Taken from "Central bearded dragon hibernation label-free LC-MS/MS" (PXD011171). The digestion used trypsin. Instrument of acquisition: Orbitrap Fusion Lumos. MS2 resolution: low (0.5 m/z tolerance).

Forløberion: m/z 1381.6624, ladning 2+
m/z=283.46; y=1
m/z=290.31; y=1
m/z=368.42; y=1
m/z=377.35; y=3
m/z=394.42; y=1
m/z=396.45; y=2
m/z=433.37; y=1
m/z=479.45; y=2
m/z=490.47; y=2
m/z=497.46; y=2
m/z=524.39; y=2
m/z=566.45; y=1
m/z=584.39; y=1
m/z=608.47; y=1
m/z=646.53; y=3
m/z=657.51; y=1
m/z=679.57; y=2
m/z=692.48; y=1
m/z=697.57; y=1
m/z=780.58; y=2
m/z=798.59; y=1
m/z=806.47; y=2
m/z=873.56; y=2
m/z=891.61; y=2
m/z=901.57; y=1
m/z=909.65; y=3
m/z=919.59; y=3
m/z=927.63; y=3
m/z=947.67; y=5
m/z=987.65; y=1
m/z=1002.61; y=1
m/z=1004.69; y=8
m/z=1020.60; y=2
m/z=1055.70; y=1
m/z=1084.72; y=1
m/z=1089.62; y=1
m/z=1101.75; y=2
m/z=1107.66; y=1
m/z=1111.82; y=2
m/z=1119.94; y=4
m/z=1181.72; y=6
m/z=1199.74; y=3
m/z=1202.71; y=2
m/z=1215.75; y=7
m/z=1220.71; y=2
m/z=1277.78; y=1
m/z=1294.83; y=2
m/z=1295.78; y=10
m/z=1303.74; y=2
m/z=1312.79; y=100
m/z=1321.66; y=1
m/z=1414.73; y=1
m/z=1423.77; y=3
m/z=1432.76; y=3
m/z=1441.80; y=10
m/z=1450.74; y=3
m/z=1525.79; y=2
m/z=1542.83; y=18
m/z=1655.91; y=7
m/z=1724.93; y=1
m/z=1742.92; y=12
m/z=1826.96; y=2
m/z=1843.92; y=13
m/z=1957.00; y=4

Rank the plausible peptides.
FSC(+57.02)EPAGGLTSLTEPPNGPGFGVRSDL [firm]

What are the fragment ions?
{"b3-H2O": 377.35, "y6": 646.53, "a9": 891.61, "b9": 919.59, "y9": 947.67, "y10": 1004.69, "b10": 1020.60, "y12": 1215.75, "y13-H2O": 1294.83, "y13-NH3": 1295.78, "y13": 1312.79, "y14-H2O": 1423.77, "b14-H2O": 1432.76, "y14": 1441.80, "b14": 1450.74, "y15": 1542.83, "y16": 1655.91, "y17": 1742.92, "y18": 1843.92, "y19": 1957.00}

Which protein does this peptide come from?
NADH dehydrogenase [ubiquinone] flavoprotein 2, mitochondrial (NDUFV2, A0A6J0TPX2), residues 219 to 245.